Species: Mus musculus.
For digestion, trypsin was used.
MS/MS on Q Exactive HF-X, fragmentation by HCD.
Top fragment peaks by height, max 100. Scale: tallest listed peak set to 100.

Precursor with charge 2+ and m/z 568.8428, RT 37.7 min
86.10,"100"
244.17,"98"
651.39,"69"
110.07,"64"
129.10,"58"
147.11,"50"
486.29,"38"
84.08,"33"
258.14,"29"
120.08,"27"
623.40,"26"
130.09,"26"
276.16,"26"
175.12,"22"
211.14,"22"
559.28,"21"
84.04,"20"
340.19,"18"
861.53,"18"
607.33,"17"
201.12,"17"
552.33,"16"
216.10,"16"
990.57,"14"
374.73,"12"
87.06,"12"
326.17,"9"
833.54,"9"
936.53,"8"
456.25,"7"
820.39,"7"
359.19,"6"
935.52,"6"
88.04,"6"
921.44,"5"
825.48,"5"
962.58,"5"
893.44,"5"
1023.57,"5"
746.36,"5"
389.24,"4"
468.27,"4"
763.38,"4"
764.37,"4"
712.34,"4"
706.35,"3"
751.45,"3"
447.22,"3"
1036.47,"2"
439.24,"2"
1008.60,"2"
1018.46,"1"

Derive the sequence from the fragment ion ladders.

The neutral mass of the precursor (m/z 568.8428, 2+) is 1135.671 Da.

Stepping through the y ions from the C-terminus, beginning from water plus a proton (19.018):
y1 147.11: +128.09 = K
y2 276.16: +129.05 = E
y3 389.24: +113.08 = L/I
y4 486.29: +97.05 = P
How far from the last y ion to MH+? 650.39 = a gap (residues unknown)

Stepping through the b ions from the N-terminus, beginning from a proton (1.007):
b ion 439.24: +438.23 = a gap (residues unknown)
b ion 552.33: +113.09 = L/I
b ion 651.39: +99.06 = V
b ion 861.53: +210.14 = a gap consistent with L/I + P
b ion 990.57: +129.04 = E
Last b ion to whole peptide (MH+, less water): 128.10 = K

Sequence with mass gaps: {438.23}LVPLEK. L = Leu or Ile.

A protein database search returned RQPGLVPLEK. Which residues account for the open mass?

438.23 = RQPG (calculated 438.234)
Calculated mass 1135.671 Da; observed 1135.671 Da.

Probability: 0.99
Peak identities: immonium E-H2O = 84.04, immonium K-NH3 = 84.08, immonium L/I = 86.10, y1-H2O = 129.10, y1-NH3 = 130.09, y1 = 147.11, int PL = 211.14, y2-H2O = 258.14, y2 = 276.16, int PLE = 340.19, b7(2+) = 374.73, y3 = 389.24, b4 = 439.24, y4 = 486.29, b5 = 552.33, a6 = 623.40, b6 = 651.39, a8 = 833.54, b8 = 861.53, a9 = 962.58, b9 = 990.57